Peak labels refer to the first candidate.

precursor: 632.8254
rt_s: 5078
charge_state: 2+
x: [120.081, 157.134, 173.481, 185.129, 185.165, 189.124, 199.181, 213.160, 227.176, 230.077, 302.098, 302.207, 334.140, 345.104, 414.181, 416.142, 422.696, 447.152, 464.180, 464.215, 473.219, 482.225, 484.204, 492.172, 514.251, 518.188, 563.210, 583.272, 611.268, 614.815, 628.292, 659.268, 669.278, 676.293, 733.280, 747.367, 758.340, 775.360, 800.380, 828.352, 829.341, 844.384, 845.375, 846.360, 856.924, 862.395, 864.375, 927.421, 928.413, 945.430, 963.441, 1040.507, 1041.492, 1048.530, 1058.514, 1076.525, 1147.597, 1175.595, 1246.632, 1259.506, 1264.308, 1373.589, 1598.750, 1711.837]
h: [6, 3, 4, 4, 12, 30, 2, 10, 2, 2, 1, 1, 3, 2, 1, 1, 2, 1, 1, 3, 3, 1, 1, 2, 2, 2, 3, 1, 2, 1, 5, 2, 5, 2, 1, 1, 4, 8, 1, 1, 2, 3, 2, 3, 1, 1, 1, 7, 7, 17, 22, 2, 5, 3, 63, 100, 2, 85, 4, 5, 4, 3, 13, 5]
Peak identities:
1076.525 b10
1175.595 b11
1058.514 b10-H2O
189.124 y2
963.441 b9
945.430 b9-H2O
185.165 a2
213.160 b2
775.360 b7
120.081 F immonium
628.292 b6
185.129 int LA
758.340 b7-NH3
157.134 int LA-CO
844.384 b8-H2O
1048.530 a10
611.268 b6-NH3
492.172 int DDNF
1147.597 a11
230.077 int DN
514.251 b5
845.375 b8-NH3
345.104 int DDN
464.180 int DNFS
747.367 a7
302.207 y3
416.142 int ADDN
862.395 b8
302.098 int ADD
Shortlist: {"VLADDNFSTIVA": 0.99}
Chemical formula: C56H89N13O20 | Precursor mass error: +1.2 ppm | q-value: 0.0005 | Measured neutral mass: 1263.636 Da | Order taken from the database: V1-L2, A3-D5

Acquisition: The biological material was derived from Homo sapiens. Sample details: run type: fraction series; strain: SK-N-MC expressing HLA-A*02:01; material: cells; health: Ewing sarcoma; treatment: untreated; extract: HLA class I peptides (bb7.2 immunoprecipitation); fraction: 3. These peptides were analyzed without prior protease digestion. Acquisition was done on Orbitrap Fusion.